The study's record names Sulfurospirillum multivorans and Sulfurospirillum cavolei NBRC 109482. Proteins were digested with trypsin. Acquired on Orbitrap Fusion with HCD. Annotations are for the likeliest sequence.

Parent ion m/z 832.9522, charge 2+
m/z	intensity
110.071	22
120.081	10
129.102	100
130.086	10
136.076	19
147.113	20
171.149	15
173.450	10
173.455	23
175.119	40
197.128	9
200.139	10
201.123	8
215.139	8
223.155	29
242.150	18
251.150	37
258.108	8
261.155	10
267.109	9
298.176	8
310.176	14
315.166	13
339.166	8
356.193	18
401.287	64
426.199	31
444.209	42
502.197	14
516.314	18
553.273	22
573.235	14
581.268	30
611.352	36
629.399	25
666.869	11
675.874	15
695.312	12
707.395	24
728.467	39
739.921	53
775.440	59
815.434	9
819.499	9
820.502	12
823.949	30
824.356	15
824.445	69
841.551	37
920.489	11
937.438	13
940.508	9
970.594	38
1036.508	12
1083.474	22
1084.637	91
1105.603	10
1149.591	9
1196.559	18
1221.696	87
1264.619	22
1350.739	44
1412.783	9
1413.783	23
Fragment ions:
immonium H	110.071
y1	175.119
int(AK)	200.139
int(EH)	267.109
b3	315.166
y3	401.287
b4-H2O	426.199
b4	444.209
y4	516.314
a5	553.273
b5	581.268
y10++	611.352
y5	629.399
y11-H2O++	666.869
y11++	675.874
b6	695.312
y6	728.467
y12++	739.921
y13++	775.440
precursor-H2O++	823.949
b7	824.356
precursor-NH3++	824.445
y7	841.551
b8	937.438
y8	970.594
b9	1036.508
y9	1084.637
b10	1149.591
y10	1221.696
b11	1264.619
y11	1350.739
Putative peptide: DAKEHNEIVLDLLR
Probability correct: 0.70
Competing matches: DAKEHNEIVLDILR - 0.30
Mass alone cannot separate the I and L versions.
Neutral mass: 1663.890 Da